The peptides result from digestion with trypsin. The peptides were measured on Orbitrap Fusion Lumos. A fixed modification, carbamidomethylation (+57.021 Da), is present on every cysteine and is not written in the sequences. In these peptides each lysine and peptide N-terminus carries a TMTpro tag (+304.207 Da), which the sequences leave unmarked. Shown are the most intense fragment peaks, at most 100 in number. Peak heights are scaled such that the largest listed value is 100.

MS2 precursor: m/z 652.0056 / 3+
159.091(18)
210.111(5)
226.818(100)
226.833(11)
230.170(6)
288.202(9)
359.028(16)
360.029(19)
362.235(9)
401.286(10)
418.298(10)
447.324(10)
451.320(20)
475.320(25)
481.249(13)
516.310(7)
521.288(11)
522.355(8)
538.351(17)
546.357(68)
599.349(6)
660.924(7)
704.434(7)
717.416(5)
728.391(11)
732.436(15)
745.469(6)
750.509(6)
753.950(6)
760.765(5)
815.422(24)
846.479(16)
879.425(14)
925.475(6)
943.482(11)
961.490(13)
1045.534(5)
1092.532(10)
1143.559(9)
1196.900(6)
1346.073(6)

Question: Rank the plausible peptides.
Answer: GIAWNTQSEM[Oxidation]DLLR
Reliability: 99%
Lower-ranked matches: n/a

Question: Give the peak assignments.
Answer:
288.20  y(2)
401.29  y(3)
516.31  y(4)
879.43  y(7)
362.24  b(1)
475.32  b(2)
546.36  b(3)
732.44  b(4)
846.48  b(5)
599.35  y(5)-CH4SO
728.39  y(6)-CH4SO
815.42  y(7)-CH4SO
943.48  y(8)-CH4SO
447.32  a(2)
159.09  imm W

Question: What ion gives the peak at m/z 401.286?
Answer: The ion observed at m/z 401.286 is y(3). It represents the last 3 residues (LLR), charge 1+.

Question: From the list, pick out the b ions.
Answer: b1, b2, b3, b4 and b5.

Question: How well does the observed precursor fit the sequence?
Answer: Theory gives m/z 652.0056; the error is then 0.0 ppm.